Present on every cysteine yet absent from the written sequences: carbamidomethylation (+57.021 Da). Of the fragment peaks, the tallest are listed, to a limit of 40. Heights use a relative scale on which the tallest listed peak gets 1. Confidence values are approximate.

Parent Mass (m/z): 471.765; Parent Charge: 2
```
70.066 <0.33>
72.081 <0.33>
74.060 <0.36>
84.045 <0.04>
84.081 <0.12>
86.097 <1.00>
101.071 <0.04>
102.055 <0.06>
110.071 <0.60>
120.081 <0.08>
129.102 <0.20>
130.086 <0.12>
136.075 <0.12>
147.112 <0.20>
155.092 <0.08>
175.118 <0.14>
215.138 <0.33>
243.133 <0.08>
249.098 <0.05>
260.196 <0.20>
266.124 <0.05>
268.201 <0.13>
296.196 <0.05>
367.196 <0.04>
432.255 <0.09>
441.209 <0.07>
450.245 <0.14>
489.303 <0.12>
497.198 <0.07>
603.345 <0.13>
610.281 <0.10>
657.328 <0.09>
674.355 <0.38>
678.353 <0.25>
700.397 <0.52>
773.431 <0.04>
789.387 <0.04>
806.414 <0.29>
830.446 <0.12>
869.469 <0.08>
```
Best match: LEPNTQLK
Posterior probability: 0.99
Lower-ranked matches: none found
Modified residues: none
Chemical formula: C41H71N11O14
Calculated mass: 941.5182 Da
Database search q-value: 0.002
From protein: AP-2 complex subunit alpha (A0A3Q0KHN0)
Species: Schistosoma mansoni
Peak identities:
mz,ion
70.066,Imm-P
74.060,Imm-T
84.045,Imm-E-H2O
84.081,Imm-K-NH3
86.097,Imm-L/I
101.071,Imm-Q
102.055,Imm-E
129.102,y1-H2O
130.086,y1-NH3
147.112,y1
215.138,a2
243.133,b2
260.196,y2
441.209,PNTQ internal
489.303,y4
603.345,y5
700.397,y6

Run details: The sample under study is from Schistosoma mansoni. Conditions of this sample: material: esophageal fragment of adult worm; time: adult, 45 days after mouse infection. The protein sample was treated with trypsin for digestion. Spectra from Q Exactive HF.